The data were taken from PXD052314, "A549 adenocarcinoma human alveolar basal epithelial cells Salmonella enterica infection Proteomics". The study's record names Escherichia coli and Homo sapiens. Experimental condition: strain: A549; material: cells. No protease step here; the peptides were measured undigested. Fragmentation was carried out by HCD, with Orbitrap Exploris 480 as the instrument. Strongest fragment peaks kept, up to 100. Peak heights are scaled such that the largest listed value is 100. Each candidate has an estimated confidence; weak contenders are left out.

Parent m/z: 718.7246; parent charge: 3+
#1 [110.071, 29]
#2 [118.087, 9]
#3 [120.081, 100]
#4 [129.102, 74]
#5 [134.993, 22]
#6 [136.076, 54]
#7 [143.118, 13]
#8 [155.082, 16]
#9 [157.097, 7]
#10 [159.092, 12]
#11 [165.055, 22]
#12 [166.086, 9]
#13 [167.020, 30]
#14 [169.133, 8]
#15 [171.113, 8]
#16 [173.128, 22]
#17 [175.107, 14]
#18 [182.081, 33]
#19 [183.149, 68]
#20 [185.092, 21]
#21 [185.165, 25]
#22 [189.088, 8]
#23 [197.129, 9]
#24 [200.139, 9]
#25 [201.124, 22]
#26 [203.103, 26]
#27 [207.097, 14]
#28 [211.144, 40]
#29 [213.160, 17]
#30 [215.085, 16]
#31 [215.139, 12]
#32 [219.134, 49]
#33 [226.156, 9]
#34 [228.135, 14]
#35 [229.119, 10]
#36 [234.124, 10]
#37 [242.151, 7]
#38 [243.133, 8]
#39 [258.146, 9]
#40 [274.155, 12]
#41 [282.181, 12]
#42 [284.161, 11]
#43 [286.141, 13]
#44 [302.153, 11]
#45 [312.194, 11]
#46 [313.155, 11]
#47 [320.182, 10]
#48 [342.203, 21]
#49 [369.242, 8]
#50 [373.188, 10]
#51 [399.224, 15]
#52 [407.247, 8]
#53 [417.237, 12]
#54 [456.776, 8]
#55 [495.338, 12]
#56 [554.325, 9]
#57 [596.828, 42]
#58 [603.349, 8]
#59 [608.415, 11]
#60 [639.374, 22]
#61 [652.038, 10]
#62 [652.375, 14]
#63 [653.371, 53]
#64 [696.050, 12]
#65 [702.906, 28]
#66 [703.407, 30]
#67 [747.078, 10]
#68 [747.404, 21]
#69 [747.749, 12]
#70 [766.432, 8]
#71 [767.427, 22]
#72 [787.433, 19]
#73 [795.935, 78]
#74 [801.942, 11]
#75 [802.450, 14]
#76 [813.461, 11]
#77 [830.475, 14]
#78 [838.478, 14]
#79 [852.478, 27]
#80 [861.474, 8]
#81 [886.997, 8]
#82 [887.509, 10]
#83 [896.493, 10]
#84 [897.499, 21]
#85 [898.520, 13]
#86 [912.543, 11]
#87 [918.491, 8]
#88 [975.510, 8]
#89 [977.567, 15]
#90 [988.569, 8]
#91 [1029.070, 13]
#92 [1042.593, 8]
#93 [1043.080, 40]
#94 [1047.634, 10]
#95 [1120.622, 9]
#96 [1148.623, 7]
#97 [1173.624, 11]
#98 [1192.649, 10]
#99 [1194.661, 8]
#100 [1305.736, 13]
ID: PLAKVIHDNFGIVEGLMTTV, 99%
Molecular formula: C98H160N24O28S; Precursor mass error: -1.6 ppm; Explained intensity: 40%; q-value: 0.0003; Source protein: Glyceraldehyde-3-phosphate dehydrogenase (GAPDH, P04406); Position in protein: 159-178; Observed mass: 2153.152 Da; Stretches of unproven order: K4-G11
Fragment ions:
- 110.071: immonium H
- 118.087: y1
- 120.081: immonium F
- 183.149: a2
- 197.129: b4-NH3^2+
- 201.124: y2-H2O
- 211.144: b2
- 219.134: y2
- 282.181: b3
- 286.141: int VEG
- 302.153: int GLM
- 320.182: y3
- 342.203: int IVE
- 399.224: int GIVE
- 596.828: b11^2+
- 653.371: b12^2+
- 702.906: b13^2+
- 703.407: b13^2+ 13C
- 767.427: b14^2+
- 795.935: b15^2+
- 852.478: b16^2+
- 1029.070: y19^2+
- 1192.649: b11
- 1305.736: b12